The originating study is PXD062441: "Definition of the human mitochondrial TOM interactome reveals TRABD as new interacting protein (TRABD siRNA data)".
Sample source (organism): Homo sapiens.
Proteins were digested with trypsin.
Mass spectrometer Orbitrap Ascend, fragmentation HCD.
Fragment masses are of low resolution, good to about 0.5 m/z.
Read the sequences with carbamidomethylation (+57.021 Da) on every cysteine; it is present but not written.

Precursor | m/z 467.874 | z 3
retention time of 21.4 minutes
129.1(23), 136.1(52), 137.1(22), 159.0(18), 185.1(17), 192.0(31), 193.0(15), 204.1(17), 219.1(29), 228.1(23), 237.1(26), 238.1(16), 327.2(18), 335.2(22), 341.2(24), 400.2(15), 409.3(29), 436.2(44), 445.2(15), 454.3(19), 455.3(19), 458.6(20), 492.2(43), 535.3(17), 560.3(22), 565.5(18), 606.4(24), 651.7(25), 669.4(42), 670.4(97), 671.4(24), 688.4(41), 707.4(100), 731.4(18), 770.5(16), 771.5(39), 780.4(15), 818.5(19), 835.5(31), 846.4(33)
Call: VATFHDCEDAAR[+10.0083]
Confidence in the match: 0.90
PTMs: a heavy SILAC label on R12; Theoretical neutral mass: 1400.6018 Da; Cleavages seen: 6 of 11; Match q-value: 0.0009; Neutral mass: 1400.600 Da; Order not shown by the fragments: A2-F4, C7-D9
Ion assignments:
185.1: y1
327.2: y3
492.2: y8++
651.7: y11++
731.4: y6
846.4: y7